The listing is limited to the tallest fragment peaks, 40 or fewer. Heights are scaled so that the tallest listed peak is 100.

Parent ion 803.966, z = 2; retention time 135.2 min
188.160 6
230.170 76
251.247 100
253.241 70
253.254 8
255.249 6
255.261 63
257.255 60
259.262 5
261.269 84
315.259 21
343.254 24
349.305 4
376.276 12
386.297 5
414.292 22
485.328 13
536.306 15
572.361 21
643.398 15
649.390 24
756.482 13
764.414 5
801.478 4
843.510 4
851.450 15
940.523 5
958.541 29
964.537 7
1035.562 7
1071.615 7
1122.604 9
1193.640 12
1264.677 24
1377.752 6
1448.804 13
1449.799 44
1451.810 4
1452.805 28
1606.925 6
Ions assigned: y1+ +K(tmt) (376.276), y2+ +C(cam) (536.306), y3+ +I (649.390), y4+ +D (764.414), y5+ +S (851.450), y6+ +L (964.537), y7+ +A (1035.562), y8+ +S (1122.604), y9+ +A (1193.640), y10+ +A (1264.677), b1+ +(tmt)-I (343.254), b2+ +A (414.292), b3+ +A (485.328), b4+ +S (572.361), b5+ +A (643.398), b6+ +L (756.482), b7+ +S (843.510), b8+ +D (958.541), b8-H2O+ (940.523), a1+ (315.259), a2+ (386.297), p+ (1606.925), intact tag (230.170)
Matches:
  (tmt)-IAASALSDIC(cam)K(tmt) [very high, 99%]
Mods: a TMT 6/10/11-plex tag on the N-terminus, carbamidomethylation on C10 and a TMT 6/10/11-plex tag on K11 | Explained intensity: 43% | Backbone bonds with an ion: 10 of 10 | From protein: Sperm-associated antigen 6 (MGAL_10B072896, A0A8B6GL71) | Residues: 186-196 | Species: Mytilus galloprovincialis | Neutral mass: 1605.917 Da

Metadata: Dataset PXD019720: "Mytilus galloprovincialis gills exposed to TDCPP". This one is from Mytilus galloprovincialis. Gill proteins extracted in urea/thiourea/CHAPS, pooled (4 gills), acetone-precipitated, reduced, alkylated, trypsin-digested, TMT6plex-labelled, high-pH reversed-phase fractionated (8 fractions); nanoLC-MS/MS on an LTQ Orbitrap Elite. The sample: run type: fraction series; material: gills; mixed conditions: control, solvent control (acetone) and TDCPP 10 µg/L at 7 and 28 days; extract: high pH reversed-phase peptide fraction; fraction: fraction 6. Proteins were cut into peptides with trypsin. Analysis was carried out on LTQ Orbitrap Elite.